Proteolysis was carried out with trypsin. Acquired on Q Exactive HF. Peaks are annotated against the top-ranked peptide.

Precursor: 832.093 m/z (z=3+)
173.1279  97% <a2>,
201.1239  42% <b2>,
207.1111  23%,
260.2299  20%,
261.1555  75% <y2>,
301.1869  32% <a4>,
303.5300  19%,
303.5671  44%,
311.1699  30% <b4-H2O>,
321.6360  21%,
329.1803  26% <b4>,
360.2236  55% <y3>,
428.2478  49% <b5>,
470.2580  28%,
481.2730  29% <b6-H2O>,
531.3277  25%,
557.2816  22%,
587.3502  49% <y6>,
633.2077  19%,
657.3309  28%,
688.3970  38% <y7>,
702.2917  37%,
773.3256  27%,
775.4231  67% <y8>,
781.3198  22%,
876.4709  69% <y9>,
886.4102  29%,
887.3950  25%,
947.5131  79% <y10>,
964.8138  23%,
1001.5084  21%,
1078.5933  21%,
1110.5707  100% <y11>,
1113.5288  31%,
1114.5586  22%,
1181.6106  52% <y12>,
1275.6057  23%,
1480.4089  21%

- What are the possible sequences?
  TVGAVALDC[Propionamide]QGNLAYATSTGGIVNK (0.99)